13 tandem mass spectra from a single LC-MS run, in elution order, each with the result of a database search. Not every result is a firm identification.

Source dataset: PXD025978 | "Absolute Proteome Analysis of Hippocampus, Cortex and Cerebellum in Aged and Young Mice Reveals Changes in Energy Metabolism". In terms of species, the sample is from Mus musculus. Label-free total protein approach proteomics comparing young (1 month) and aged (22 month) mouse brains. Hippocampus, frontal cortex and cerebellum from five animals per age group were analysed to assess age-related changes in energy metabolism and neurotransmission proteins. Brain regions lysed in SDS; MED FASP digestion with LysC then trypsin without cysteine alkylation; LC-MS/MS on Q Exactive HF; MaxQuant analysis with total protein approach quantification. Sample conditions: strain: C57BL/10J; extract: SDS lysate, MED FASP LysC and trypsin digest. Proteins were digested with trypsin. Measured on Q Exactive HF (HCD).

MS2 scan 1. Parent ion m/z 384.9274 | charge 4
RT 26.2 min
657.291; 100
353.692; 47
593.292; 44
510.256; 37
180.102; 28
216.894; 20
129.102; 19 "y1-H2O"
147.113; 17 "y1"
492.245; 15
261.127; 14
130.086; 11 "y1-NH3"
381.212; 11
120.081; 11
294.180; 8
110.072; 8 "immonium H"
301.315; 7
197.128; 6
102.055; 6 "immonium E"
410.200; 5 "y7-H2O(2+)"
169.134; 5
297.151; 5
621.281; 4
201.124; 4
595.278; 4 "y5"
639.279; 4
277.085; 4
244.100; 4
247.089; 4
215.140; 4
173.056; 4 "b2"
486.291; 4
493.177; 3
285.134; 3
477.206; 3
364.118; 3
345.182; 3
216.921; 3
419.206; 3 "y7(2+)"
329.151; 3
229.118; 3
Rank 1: N[+0.9840]GGNQEVEIAHCHK (confidence 0.65); alternatively another sequence or form (confidence 0.35)

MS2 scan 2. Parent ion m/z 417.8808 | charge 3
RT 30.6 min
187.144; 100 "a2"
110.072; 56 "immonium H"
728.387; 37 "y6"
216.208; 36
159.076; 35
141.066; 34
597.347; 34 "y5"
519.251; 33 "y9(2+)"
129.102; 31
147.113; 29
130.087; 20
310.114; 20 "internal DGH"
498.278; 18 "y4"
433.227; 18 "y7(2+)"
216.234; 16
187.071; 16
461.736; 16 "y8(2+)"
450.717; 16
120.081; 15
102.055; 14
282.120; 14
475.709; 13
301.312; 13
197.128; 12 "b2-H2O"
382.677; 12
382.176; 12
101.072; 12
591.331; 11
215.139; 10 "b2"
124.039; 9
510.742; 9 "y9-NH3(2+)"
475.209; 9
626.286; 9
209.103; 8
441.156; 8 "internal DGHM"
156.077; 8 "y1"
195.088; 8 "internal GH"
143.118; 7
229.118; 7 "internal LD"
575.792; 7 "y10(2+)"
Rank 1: TLDGHMVVRSH (confidence 0.99)
Error: +1.3 ppm
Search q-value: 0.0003
Source protein: Neural cell adhesion molecule 1 (Ncam1, P13595)
Protein positions: 355-365
Protein's organism: Mus musculus
Peptide ends: one end was not made by the enzyme

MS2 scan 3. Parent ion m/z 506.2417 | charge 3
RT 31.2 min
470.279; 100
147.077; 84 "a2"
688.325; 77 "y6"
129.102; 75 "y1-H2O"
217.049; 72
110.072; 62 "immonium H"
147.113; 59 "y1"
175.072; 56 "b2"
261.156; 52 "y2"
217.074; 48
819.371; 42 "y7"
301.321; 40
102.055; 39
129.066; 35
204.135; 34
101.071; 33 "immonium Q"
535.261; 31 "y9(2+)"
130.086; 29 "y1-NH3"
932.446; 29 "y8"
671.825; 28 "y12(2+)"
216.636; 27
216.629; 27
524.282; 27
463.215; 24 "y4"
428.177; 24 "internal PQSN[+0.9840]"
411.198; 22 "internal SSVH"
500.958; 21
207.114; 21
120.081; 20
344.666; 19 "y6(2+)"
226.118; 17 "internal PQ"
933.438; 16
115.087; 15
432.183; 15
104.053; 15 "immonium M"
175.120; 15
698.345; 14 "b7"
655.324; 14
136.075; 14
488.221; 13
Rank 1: SSSSVHLMPQSN[+0.9840]NK (confidence 0.90); alternatively SSSSVHLMPQSNN[+0.9840]K (confidence 0.05)
Error: +3.0 ppm
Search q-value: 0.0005
Source protein: Calcium/calmodulin-dependent protein kinase type II subunit gamma (Camk2g, Q923T9)
Protein positions: 334-347
Protein's organism: Mus musculus

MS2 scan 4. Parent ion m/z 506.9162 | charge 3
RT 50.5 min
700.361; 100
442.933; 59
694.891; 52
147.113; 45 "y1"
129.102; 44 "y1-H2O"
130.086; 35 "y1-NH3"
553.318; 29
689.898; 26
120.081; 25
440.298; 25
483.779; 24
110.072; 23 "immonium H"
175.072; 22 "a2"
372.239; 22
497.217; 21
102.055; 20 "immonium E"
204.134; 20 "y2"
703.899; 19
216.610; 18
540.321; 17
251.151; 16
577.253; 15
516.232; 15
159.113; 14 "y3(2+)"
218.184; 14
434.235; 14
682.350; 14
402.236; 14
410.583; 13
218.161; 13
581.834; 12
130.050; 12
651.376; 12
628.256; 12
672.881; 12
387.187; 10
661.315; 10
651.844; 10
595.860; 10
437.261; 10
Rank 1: DSCISNHTTIEIGK with an M+1 precursor (confidence 0.40); alternatively another sequence or form (confidence 0.60)

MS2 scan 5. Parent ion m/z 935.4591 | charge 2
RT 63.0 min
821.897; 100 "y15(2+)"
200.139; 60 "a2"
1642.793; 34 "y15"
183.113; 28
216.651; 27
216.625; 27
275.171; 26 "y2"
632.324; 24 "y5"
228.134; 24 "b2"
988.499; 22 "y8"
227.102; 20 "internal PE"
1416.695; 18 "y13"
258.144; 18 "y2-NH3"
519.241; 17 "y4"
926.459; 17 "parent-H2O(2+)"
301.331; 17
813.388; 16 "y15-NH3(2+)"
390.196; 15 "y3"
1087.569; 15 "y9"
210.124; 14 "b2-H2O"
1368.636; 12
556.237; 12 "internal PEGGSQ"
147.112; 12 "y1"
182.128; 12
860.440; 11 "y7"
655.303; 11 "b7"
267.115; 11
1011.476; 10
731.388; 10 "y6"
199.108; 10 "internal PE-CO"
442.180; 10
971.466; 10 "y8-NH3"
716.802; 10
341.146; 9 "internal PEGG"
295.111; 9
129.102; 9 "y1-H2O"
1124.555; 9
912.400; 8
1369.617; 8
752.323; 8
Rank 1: QVPEGGSQVQEVLEDQK (confidence 0.99)
Error: -4.2 ppm
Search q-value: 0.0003
Source protein: NADH dehydrogenase (Ubiquinone) flavoprotein 3 (Ndufv3, Q91WP8)
Protein positions: 356-372
Protein's organism: Mus musculus

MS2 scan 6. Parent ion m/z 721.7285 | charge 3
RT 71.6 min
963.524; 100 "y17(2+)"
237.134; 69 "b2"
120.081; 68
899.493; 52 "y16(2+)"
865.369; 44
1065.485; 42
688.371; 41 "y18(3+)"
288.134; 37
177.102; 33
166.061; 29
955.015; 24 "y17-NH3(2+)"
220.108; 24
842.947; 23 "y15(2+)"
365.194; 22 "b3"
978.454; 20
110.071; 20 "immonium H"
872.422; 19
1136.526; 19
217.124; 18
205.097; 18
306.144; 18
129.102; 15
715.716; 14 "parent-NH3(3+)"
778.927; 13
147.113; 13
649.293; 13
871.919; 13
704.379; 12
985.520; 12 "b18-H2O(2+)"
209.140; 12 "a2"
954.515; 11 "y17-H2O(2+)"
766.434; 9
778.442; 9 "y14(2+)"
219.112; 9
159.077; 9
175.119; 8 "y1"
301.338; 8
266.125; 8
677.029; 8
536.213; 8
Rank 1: VHQLETQNRALEAELAALR with an M+1 precursor (confidence 0.90)
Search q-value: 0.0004
Source protein: Alpha-internexin (Ina, P46660)
Protein positions: 112-130
Protein's organism: Mus musculus

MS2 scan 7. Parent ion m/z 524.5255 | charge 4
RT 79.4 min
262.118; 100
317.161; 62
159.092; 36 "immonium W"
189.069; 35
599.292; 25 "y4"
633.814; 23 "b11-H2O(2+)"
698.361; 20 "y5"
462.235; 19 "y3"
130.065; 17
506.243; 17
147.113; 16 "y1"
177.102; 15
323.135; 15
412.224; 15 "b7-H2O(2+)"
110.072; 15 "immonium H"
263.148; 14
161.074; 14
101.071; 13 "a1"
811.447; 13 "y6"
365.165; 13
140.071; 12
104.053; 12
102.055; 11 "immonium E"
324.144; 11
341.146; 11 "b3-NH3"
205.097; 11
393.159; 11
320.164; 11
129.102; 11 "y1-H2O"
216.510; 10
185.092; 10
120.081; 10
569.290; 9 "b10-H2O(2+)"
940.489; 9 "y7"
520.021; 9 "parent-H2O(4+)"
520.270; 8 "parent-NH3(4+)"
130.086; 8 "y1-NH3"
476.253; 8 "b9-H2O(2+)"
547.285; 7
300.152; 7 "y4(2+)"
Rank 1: QTQVLRN[+0.9840]GAWEIVHWEK (confidence 0.60); alternatively QTQVLRNGAWEIVHWEK with an M+1 precursor (confidence 0.15); alternatively another sequence or form (confidence 0.25)

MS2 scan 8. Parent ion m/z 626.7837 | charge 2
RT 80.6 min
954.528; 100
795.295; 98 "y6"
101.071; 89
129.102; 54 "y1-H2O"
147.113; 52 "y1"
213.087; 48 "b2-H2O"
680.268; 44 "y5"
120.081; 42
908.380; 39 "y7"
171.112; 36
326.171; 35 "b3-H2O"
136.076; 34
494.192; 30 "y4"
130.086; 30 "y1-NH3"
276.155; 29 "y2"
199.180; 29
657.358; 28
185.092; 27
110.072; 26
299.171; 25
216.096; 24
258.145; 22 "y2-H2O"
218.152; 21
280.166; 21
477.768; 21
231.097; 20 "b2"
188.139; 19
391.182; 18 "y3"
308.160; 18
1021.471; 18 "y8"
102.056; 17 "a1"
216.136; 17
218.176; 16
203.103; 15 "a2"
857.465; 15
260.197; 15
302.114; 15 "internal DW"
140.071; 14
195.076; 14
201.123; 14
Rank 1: ETLIDWCDEK with an M+1 precursor (confidence 0.99)
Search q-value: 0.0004
Source protein: Gephyrin (Gphn, Q8BUV3)
Protein positions: 68-77
Protein's organism: Mus musculus

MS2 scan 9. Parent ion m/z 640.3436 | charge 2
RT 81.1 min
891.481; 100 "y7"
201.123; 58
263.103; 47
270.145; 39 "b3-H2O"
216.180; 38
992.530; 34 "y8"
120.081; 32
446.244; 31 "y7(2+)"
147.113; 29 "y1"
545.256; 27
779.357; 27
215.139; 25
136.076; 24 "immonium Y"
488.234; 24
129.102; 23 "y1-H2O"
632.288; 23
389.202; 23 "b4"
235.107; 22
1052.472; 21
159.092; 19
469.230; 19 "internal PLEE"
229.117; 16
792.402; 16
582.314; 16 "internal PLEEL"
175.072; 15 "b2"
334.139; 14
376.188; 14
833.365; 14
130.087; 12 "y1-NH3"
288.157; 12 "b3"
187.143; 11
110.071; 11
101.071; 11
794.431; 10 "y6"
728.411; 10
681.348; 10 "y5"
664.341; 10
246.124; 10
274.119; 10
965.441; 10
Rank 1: SSITPLEELYK (confidence 0.99)
Error: +1.5 ppm
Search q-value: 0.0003
Source protein: Rab GDP dissociation inhibitor alpha (Gdi1, P50396)
Protein positions: 44-54
Protein's organism: Mus musculus
Peptide ends: one end was not made by the enzyme

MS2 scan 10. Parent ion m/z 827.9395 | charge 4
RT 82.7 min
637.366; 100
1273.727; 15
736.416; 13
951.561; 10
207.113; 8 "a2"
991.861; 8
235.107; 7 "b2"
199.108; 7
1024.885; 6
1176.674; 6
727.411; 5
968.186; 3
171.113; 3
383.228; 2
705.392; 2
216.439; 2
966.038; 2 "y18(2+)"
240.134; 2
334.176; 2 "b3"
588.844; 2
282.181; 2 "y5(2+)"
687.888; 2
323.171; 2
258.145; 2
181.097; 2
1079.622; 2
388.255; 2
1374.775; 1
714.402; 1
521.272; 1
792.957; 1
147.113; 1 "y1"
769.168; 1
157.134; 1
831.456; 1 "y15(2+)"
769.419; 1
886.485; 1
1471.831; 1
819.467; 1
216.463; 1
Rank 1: SFVASN[+0.9840]DERVATVGLVTSTRPDGERVLFVGK with an M+1 precursor (confidence 0.40); alternatively SFVASNDERVATVGLVTSTRPDGERVLFVGK with an M+2 precursor (confidence 0.20); alternatively another sequence or form (confidence 0.40)

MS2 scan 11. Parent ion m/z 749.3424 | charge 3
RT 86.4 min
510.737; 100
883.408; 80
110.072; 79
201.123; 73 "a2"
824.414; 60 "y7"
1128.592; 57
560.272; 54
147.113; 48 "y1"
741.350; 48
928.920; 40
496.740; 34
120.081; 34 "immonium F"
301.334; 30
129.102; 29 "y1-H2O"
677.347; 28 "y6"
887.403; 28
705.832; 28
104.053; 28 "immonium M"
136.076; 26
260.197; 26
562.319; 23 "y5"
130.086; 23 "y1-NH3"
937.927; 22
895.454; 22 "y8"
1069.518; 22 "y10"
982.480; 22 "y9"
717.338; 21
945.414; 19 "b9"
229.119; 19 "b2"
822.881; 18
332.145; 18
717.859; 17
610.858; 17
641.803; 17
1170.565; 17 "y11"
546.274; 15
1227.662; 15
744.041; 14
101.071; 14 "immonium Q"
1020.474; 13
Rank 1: DLN[+0.9840]SQADSLMTSSAFDTSQVK (confidence 0.80); alternatively DLNSQ[+0.9840]ADSLMTSSAFDTSQVK (confidence 0.10)
Source protein: Spectrin alpha chain, non-erythrocytic 1 (Sptan1, P16546)
Protein positions: 1716-1736
Protein's organism: Mus musculus

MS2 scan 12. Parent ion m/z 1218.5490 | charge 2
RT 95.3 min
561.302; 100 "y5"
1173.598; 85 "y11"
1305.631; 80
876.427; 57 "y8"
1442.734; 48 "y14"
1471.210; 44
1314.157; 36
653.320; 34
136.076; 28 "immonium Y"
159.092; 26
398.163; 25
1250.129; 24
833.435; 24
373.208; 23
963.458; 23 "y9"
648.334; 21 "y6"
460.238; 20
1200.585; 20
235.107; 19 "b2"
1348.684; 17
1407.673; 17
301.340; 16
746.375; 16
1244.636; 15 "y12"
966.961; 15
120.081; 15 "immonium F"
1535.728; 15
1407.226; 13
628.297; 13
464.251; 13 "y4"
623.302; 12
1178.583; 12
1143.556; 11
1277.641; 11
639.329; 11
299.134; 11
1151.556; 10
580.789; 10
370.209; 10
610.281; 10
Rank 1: YAYFN[+0.9840]GCSSPTAPLSPMSPPGYK (confidence 0.80); alternatively another sequence or form (confidence 0.20)

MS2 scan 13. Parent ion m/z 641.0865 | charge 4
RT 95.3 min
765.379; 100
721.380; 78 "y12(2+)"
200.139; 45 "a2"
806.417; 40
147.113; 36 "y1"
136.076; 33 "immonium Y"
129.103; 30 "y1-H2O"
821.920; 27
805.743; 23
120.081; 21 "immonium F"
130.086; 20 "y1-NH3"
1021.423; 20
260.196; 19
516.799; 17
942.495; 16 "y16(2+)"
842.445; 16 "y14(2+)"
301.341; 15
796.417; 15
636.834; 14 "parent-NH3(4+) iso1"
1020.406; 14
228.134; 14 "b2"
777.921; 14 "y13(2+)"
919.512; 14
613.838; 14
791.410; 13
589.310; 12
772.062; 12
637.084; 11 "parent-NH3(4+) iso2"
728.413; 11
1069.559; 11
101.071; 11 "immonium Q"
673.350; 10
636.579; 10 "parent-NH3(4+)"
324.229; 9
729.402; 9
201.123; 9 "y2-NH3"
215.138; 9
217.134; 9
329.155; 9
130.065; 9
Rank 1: NLYGTQSLELPFQGAHRLMWAK with an M+1 precursor (confidence 0.90)
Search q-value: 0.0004
Source protein: Myelin-associated glycoprotein (Mag, P20917)
Protein positions: 492-513
Protein's organism: Mus musculus